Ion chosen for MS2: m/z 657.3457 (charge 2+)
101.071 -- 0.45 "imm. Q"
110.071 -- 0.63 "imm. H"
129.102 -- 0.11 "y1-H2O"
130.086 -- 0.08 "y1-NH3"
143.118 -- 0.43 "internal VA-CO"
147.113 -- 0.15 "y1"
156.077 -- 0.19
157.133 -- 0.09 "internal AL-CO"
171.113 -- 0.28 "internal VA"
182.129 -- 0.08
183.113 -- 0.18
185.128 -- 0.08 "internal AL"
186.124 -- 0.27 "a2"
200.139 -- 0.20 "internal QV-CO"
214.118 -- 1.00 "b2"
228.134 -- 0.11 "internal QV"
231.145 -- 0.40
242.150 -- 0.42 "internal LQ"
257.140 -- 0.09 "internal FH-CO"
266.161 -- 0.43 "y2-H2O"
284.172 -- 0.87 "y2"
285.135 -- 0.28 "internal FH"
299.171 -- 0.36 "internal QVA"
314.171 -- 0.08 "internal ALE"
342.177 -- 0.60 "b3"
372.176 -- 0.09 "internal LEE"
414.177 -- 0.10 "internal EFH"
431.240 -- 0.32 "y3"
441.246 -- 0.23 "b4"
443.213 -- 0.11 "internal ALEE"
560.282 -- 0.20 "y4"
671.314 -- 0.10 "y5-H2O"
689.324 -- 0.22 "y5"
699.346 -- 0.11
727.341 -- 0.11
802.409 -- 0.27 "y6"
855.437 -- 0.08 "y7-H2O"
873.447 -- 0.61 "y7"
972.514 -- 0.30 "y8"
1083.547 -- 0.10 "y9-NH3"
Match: (+43.01)-GLQVALEEFHK
Estimated probability: 0.99
Other possibilities: none
Precursor mass error: -0.5 ppm
Explained intensity: 90%
From protein: Retinoic acid receptor responder protein 2 (RARRES2, Q99969)
Location: 29-39
Order taken from the database: G1-L2

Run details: Source species: Homo sapiens. Experimental condition: clinical group: histologically normal; time: adult; material: platelets; extract: basic reversed-phase peptide fractionation; method: basic reversed-phase fractionation, LTQ Orbitrap Velos; fraction: 11. Digest: trypsin. Fragmentation | HCD.